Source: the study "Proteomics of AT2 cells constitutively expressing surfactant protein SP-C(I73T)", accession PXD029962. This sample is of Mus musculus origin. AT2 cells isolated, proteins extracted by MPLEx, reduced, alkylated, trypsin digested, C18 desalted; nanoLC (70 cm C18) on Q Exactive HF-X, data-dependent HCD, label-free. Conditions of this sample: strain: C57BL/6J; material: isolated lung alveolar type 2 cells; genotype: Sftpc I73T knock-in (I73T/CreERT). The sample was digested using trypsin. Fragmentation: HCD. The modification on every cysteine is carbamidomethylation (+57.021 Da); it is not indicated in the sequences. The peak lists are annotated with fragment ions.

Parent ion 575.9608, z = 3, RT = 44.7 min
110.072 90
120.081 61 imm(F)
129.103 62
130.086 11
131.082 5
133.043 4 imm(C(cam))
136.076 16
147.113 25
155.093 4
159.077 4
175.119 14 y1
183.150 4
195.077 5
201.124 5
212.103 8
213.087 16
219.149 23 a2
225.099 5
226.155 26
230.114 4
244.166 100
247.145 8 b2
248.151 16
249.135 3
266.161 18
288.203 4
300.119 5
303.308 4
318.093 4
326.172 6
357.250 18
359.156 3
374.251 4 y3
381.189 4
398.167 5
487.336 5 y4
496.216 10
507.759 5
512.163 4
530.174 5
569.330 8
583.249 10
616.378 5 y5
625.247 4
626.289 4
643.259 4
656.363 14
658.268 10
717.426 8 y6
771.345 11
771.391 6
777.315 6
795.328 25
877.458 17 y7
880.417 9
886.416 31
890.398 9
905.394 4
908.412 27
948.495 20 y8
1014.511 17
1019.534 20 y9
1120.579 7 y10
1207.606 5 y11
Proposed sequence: VFSANSTAACTELAKR [99%]
Calculated mass: 1724.8516 Da | Source protein: Phosphoribosyl pyrophosphate synthase-associated protein 1 (Prpsap1, Q9D0M1) | Position in protein: 10-25 | Observed mass: 1724.861 Da | Order not fixed by the main ion series: V1-F2, S3-N5, A14-K15